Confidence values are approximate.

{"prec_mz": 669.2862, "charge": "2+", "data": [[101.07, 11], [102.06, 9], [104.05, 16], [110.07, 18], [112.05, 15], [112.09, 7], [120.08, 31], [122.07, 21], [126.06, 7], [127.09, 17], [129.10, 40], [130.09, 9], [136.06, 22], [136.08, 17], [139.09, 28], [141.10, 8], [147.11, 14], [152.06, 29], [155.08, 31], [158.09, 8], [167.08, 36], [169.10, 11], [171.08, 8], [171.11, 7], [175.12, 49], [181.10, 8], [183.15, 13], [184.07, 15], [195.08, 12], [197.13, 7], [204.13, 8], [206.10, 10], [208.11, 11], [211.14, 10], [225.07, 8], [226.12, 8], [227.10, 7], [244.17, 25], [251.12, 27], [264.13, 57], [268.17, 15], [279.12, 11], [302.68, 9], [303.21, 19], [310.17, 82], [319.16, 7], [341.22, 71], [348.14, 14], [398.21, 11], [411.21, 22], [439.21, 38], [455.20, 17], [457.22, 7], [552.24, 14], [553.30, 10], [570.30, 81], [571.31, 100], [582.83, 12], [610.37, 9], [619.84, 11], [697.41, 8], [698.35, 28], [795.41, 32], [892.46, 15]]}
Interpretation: MFS(ph)PPPMEPPK
Estimated probability: 99%
Modified residues: phosphorylation on S3; Error: -1.4 ppm; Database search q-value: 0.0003; Neutral mass: 1336.558 Da
Peak assignments: 102.06 -> imm(E), 104.05 -> imm(M), 120.08 -> imm(F), 129.10 -> y1-H2O, 130.09 -> y1-NH3, 147.11 -> y1, 244.17 -> y2, 251.12 -> a2, 279.12 -> b2, 341.22 -> y3, 348.14 -> b3-H3PO4, 398.21 -> y7++, 455.20 -> internal PPME, 698.35 -> y6, 795.41 -> y7, 892.46 -> y8

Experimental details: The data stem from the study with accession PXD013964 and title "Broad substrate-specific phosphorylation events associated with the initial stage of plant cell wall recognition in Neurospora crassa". The sample derives from Neurospora crassa. Sample conditions: strain: FGSC 2489; genotype: wild type; medium: Vogel's salts, pre-grown on 2% sucrose; treatment: glucomannodextrins; dose: 2 mM; time: 2 minute; extract: IMAC phosphopeptide enrichment. Proteolytic enzyme: trypsin. MS used: Q Exactive.